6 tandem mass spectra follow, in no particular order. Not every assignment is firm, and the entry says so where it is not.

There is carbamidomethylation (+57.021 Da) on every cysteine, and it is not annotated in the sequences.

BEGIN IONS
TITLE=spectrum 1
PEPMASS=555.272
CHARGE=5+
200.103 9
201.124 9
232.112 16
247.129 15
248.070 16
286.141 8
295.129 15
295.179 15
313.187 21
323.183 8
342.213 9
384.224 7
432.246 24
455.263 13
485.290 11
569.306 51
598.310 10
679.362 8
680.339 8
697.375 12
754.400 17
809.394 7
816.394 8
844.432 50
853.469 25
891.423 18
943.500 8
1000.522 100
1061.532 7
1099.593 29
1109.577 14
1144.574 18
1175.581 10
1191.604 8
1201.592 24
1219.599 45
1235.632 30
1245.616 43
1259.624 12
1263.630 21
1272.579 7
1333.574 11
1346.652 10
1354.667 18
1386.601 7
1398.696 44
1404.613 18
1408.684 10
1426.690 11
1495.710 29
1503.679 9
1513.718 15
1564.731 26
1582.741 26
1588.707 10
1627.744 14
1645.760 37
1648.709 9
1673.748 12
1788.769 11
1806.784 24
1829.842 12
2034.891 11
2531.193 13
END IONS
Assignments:
247.129 → y2 +VE
432.246 → y4 +GK
569.306 → y5 +H
697.375 → y6 +Q
844.432 → y7 +F
943.500 → y8 +V
1000.522 → y9 +G
1099.593 → y10 +V
1259.624 → y11 +C
1346.652 → y12 +S
342.213 → b4
1263.630 → b13
1426.690 → b14 +Y
1513.718 → b15 +S
1673.748 → b16 +C
1829.842 → b18 +VG
679.362 → y6-18
680.339 → y6-17
1144.574 → b12-18
1245.616 → b13-18
1408.684 → b14-18
1495.710 → b15-18
1235.632 → a13
1398.696 → a14
1645.760 → a16
248.070 → int SC
286.141 → int GID
313.187 → int AAIG
323.183 → int HGK
Proposed sequence: AKAAAIGIDLGT[Phospho]TYSCVGVFQHGKVE
Certainty: about even, 50%
Other candidates: AKAAAIGIDLGTTY[Phospho]SCVGVFQHGKVE (less likely, 30%); AKAAAIGIDLGTT[Phospho]YSCVGVFQHGKVE (less likely, 10%)
The peaks do not settle the modification site.

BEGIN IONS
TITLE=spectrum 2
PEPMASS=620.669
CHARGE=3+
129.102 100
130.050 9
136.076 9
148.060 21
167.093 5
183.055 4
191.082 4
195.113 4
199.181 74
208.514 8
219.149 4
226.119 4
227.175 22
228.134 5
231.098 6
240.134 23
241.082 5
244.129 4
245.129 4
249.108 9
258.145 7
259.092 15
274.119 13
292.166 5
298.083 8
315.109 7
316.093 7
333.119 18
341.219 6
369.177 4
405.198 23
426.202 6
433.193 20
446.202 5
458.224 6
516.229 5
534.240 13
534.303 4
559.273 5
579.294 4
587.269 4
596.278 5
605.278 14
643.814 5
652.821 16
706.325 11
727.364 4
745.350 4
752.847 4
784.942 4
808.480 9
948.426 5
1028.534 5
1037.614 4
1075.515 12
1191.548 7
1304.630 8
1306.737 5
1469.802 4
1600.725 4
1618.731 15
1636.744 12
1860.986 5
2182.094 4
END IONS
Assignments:
148.060 → y1 +E
249.108 → y2 +T
433.193 → y4 +PS
1306.737 → y12
1469.802 → y13 +Y
784.942 → y14^2 +V
130.050 → y1-18
231.098 → y2-18
274.119 → b3-18
136.076 → Y immonium
Proposed sequence: GSFVYKGGKIYKVPSTE
Certainty: highly likely, 90%
Other candidates: nothing close

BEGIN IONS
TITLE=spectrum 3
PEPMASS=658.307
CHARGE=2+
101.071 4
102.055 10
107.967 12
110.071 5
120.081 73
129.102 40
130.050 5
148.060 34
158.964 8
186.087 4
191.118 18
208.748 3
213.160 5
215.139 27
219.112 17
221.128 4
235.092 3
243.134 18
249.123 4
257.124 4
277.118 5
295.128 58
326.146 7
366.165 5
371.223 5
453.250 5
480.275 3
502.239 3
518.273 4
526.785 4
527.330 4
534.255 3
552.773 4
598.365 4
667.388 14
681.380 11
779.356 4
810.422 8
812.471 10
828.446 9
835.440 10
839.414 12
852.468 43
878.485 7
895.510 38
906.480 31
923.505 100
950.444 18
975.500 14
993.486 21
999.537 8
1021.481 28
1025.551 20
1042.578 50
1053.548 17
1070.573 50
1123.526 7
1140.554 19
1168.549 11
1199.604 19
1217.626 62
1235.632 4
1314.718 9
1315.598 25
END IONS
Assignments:
148.060 → y1 +E
295.128 → y2 +F
366.165 → y3 +A
243.134 → b2 +LE
527.330 → b4 +KR
598.365 → b5 +A
950.444 → b8 +S[Phospho]GQ
1021.481 → b9 +A
1168.549 → b10 +F
130.050 → y1-18
277.118 → y2-18
975.500 → y9-98
552.773 → y10-98^2
667.388 → b6-98
852.468 → b8-98
923.505 → b9-98
502.239 → b9-18^2
1070.573 → b10-98
215.139 → a2
993.486 → a9
1140.554 → a10
1315.598 → prec
186.087 → int GQ
191.118 → int AF-28
219.112 → int AF
257.124 → int GQA
101.071 → Q immonium
102.055 → E immonium
120.081 → F immonium
Proposed sequence: LEKRAS[Phospho]GQAFE
Certainty: almost certain, 99%
Other candidates: nothing close

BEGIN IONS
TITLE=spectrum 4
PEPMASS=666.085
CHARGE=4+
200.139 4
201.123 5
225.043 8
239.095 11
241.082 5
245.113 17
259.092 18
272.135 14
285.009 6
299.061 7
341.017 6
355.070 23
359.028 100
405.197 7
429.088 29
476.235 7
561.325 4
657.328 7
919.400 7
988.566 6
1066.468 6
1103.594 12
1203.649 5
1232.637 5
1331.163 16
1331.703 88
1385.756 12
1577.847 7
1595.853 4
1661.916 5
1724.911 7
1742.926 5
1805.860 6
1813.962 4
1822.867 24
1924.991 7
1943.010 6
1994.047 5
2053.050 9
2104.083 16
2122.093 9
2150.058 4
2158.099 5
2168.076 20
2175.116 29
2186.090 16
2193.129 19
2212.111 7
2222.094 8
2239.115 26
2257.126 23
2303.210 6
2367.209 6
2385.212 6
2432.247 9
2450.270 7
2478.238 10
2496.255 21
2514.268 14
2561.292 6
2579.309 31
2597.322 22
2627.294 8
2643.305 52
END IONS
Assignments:
405.197 → y3 +KEE
476.235 → y4 +A
919.400 → y8
1066.468 → y9 +F
272.135 → b2 +RD
1595.853 → b12
1742.926 → b13 +F
1813.962 → b14 +A
1943.010 → b15 +E
2186.090 → b17 +QD
2257.126 → b18 +A
2385.212 → b19 +K
2514.268 → b20 +E
259.092 → y2-18
1577.847 → b12-18
1724.911 → b13-18
1924.991 → b15-18
2053.050 → b16-18
2122.093 → b17-64
2168.076 → b17-18
2193.129 → b18-64
2239.115 → b18-18
2367.209 → b19-18
2450.270 → b20-64
2496.255 → b20-18
2158.099 → a17
1331.163 → prec^2
Proposed sequence: RDRRIYANM[Oxidation]FKKFAEQDAKEE
Certainty: highly likely, 90%
Other candidates: nothing close

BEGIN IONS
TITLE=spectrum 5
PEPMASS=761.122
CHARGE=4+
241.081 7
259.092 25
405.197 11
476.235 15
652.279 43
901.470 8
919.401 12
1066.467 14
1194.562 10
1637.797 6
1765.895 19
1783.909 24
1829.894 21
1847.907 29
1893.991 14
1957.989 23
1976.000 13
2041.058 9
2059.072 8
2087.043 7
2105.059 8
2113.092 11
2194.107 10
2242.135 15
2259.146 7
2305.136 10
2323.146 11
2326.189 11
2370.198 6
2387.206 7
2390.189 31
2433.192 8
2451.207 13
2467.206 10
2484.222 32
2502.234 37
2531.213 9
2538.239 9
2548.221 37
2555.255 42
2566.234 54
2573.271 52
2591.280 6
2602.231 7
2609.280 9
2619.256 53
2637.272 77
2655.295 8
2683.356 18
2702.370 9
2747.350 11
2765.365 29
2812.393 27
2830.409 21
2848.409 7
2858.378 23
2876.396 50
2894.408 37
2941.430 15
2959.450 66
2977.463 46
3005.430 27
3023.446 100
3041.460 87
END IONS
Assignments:
405.197 → y3 +KEE
476.235 → y4 +A
919.401 → y8
1066.467 → y9 +F
1194.562 → y10 +K
2390.189 → y19
652.279 → b5
1847.907 → b14
1976.000 → b15 +K
2194.107 → b17 +FA
2323.146 → b18 +E
2451.207 → b19 +Q
2566.234 → b20 +D
2637.272 → b21 +A
2765.365 → b22 +K
2894.408 → b23 +E
259.092 → y2-18
2326.189 → y19-64
1783.909 → b14-64
1829.894 → b14-18
1957.989 → b15-18
2059.072 → b16-64
2105.059 → b16-18
2259.146 → b18-64
2305.136 → b18-18
2387.206 → b19-64
2433.192 → b19-18
2502.234 → b20-64
2548.221 → b20-18
2573.271 → b21-64
2619.256 → b21-18
2747.350 → b22-18
2830.409 → b23-64
2876.396 → b23-18
2538.239 → a20
2609.280 → a21
3041.460 → prec
Proposed sequence: HNERDRRIYANM[Oxidation]FKKFAEQDAKEE
Certainty: highly likely, 90%
Other candidates: nothing close

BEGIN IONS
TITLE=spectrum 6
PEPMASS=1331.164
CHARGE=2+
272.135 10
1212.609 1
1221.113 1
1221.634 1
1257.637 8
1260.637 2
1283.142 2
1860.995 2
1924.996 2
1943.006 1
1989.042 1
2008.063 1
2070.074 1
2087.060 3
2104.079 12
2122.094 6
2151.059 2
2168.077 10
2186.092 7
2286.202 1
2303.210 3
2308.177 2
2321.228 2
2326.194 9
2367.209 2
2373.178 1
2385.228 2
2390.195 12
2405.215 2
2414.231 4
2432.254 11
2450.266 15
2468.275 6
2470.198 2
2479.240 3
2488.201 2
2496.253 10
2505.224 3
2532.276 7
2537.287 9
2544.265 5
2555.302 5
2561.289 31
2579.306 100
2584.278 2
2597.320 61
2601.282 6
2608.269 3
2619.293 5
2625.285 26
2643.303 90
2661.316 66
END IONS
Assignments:
2390.195 → y19
2505.224 → y20 +D
272.135 → b2 +RD
1943.006 → b15
2186.092 → b17 +QD
2385.228 → b19 +AK
1257.637 → b20^2 +E
2326.194 → y19-64
2373.178 → y19-17
2488.201 → y20-17
1924.996 → b15-18
2122.094 → b17-64
2168.077 → b17-18
2321.228 → b19-64
2367.209 → b19-18
2450.266 → b20-64
2496.253 → b20-18
2661.316 → prec
Proposed sequence: RDRRIYANM[Oxidation]FKKFAEQDAKEE
Certainty: highly likely, 90%
Other candidates: nothing close

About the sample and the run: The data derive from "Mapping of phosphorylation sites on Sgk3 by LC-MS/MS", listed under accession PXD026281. This one is from Homo sapiens. Affinity- and ion-exchange-purified Sgk3 was reduced, alkylated with iodoacetamide, digested with GluC in urea/ammonium bicarbonate, and desalted on C18 stagetips. Nano-LC on a C18 column with a 60 min gradient, then data-dependent HCD on a Q Exactive HF or HF-X. Sample details: strain: HEK 293T cells (expression host); material: purified recombinant Sgk3 protein; extract: GluC digest. For digestion, Glu-C was used. Fragment peaks have been charge-reduced to 1+ wherever their charge could be determined.